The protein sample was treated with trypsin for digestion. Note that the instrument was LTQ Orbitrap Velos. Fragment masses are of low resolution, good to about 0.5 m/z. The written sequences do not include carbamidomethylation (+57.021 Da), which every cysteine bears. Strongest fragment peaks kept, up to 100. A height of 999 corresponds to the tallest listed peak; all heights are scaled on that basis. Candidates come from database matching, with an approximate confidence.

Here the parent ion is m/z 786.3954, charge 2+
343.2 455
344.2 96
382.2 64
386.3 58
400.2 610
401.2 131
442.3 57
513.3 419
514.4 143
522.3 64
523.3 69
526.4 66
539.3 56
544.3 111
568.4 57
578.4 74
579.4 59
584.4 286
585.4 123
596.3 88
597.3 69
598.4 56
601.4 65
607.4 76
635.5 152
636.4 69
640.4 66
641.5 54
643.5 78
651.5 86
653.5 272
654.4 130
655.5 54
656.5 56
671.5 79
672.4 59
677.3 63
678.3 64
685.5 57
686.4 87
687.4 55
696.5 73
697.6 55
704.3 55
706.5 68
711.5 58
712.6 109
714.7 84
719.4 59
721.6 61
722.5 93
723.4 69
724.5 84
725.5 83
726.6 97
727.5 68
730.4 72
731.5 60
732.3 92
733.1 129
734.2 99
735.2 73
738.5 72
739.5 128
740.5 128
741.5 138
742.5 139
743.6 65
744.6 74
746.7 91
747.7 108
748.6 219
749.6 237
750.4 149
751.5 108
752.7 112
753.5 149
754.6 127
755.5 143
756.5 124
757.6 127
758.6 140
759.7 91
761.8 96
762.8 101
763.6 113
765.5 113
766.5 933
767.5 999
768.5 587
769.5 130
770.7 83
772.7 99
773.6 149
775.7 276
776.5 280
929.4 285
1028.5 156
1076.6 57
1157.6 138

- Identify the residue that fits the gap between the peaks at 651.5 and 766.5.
  Spacing 115.0 -> aspartate (D), residue mass 115.0.

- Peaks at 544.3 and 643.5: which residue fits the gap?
  The distance between the peaks is 99.2, which fits the residue mass of valine (V), 99.1.

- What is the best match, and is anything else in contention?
  #1 ISTIEVYDQNYVK (confident)

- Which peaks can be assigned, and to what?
  523.3 y4, 526.4 b5-18, 544.3 b5, 643.5 b6, 651.5 y5, 686.4 y11^2, 766.5 y6, 929.4 y7, 1028.5 y8, 1157.6 y9

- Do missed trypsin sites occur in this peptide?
  None.

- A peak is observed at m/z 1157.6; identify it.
  It is y9 at m/z 1157.6: the last 9 residues (EVYDQNYVK), charge 1+.